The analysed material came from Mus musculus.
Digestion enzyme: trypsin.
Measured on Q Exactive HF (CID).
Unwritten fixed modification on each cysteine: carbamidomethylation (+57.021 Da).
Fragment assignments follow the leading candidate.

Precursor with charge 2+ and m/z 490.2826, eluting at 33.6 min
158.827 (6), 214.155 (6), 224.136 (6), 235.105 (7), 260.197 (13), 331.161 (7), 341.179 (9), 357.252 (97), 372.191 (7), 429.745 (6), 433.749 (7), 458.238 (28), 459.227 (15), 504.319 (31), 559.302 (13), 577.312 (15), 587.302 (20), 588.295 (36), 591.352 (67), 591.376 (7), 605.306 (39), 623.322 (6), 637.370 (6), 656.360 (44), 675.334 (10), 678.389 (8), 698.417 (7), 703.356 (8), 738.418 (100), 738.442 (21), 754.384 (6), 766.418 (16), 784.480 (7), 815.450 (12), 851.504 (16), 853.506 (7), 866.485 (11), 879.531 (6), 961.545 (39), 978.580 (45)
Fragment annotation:
| m/z | ion |
|---|---|
| 214.155 | a(2) |
| 224.136 | b(2)-H2O |
| 260.197 | y(2) |
| 357.252 | y(3) |
| 372.191 | b(3)-NH3 |
| 458.238 | b(4)-H2O |
| 459.227 | b(4)-NH3 |
| 504.319 | y(4) |
| 591.352 | y(5) |
| 605.306 | b(5)-H2O |
| 623.322 | b(5) |
| 738.418 | y(6) |
| 815.450 | b(7)-H2O |
| 851.504 | y(7) |
Interpretation: QLFSFPIK
Match confidence: confident
Calculated mass: 978.5539 Da; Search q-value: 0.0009; From protein: CCR4-NOT transcription complex subunit 1 (Cnot1, Q6ZQ08); Protein's organism: Mus musculus; Observed mass: 978.551 Da